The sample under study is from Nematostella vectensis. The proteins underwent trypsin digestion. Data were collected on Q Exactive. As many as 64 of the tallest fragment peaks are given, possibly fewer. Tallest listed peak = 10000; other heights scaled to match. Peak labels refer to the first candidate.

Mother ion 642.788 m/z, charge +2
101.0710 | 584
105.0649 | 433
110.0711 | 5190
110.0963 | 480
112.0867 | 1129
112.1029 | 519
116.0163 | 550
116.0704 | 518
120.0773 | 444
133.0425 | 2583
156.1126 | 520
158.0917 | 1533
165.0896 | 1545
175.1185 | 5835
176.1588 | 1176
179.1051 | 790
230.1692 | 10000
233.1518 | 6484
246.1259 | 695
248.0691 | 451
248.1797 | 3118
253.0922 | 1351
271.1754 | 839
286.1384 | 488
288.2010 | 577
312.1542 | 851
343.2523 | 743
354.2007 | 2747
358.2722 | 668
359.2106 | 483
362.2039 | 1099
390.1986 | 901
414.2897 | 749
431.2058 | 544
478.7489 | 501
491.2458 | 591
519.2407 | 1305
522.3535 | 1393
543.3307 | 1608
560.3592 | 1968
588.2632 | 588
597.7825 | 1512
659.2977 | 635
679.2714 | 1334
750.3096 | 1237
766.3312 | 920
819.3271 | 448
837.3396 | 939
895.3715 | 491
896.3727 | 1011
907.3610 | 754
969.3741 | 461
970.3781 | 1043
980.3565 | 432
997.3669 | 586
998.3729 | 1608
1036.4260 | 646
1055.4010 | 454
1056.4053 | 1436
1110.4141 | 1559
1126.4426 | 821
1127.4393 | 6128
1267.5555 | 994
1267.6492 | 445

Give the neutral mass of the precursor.
By the relation M = (m/z − 1.00728) × 2, M is 1283.561 Da.

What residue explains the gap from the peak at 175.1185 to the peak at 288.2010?
For a gap of 113.0825, the match is leucine or isoleucine (L/I), with residue mass 113.0841.

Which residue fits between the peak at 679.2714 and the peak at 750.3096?
That is a gap of 71.0382, so it matches alanine (A) (residue mass 71.0371).

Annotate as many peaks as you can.
  112.09 imm(R-NH3)
  133.04 imm(C(cam))
  158.09 y1-NH3
  175.12 y1
  230.17 cleaved tag
  271.18 y2-NH3
  288.20 y2
  362.20 a1
  390.20 b1
  431.21 y3-NH3
  491.25 a2
  519.24 b2
  679.27 b3
  750.31 b4
  766.33 y6
  819.33 b5-H2O
  837.34 b5
  895.37 y7
  969.37 a6
  997.37 b6

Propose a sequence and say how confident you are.
(+229.16)-C(+57.02)EC(+57.02)ASC(+57.02)LR, 99%

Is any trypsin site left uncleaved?
No.